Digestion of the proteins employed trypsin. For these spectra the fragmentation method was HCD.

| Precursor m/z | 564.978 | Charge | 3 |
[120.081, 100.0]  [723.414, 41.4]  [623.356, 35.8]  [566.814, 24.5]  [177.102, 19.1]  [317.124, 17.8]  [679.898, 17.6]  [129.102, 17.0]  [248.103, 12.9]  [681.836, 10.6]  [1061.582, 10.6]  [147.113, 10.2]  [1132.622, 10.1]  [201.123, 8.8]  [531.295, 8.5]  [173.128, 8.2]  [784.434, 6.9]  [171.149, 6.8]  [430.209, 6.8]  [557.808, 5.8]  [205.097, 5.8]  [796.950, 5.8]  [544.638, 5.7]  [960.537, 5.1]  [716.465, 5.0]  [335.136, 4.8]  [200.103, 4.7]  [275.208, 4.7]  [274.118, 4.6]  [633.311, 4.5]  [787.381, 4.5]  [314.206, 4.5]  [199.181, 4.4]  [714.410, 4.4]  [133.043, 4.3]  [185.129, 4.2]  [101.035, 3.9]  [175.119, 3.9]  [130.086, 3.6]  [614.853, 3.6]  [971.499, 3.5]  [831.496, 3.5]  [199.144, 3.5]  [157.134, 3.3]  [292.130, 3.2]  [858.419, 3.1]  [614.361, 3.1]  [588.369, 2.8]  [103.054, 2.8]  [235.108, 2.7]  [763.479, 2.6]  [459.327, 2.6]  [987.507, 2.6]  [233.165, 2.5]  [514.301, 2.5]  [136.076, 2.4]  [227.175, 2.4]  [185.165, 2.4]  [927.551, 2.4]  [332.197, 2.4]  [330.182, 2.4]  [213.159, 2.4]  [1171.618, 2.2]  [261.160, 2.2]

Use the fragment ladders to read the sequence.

Converting the precursor at m/z 564.978 (3+) to neutral mass gives 1691.912 Da.

y series (read from the C-terminus; start 19.018, water plus a proton):
y1 147.113: +128.095 = K
y2 275.208: +128.095 = K
y4 459.327: +184.119 = a gap that could be A + L/I
y5 588.369: +129.042 = E
y6 716.465: +128.096 = K
y7 831.496: +115.031 = D
y8 960.537: +129.041 = E
y9 1061.582: +101.045 = T
y10 1132.622: +71.040 = A
How far from the last y ion to MH+? 560.30 = an unresolved gap

b series, N-terminal residue first, counted from a proton (1.007):
b1 101.035: +100.028 = G with the terminal +43.01
b2 248.103: +147.068 = F
b3 335.136: +87.033 = S

b 335.136 plus y 1132.622 differs from the neutral mass plus two protons by 226.17 = maybe L/I + L/I

These singly charged ions give only part of the sequence: [+43.0058]-GFS{226.17}ATEDKE{184.119}KK.

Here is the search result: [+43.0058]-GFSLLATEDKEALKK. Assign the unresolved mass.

226.17 Da is LL, whose residues add up to 226.168.
184.119 Da is AL, whose residues add up to 184.121.
The whole peptide comes to 1691.909 Da, against 1691.912 measured.

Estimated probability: 99%
Marked peaks:
- b1, 101.035
- Imm-F, 120.081
- y1-H2O, 129.102
- y1-NH3, 130.086
- y1, 147.113
- int(LA-CO), 157.134
- int(SL-CO), 173.128
- int(LA), 185.129
- int(LL-CO), 199.181
- int(SL), 201.123
- int(LL), 227.175
- int(FS), 235.108
- b2, 248.103
- y2, 275.208
- int(SLL), 314.206
- b3-H2O, 317.124
- b3, 335.136
- b4-H2O, 430.209
- y4, 459.327
- y9++, 531.295
- y10-H2O++, 557.808
- y10++, 566.814
- y5, 588.369
- y11++, 623.356
- y12++, 679.898
- y13-H2O++, 714.410
- y6, 716.465
- y13++, 723.414
- y14++, 796.950
- y7, 831.496
- y8, 960.537
- y9, 1061.582
- y10, 1132.622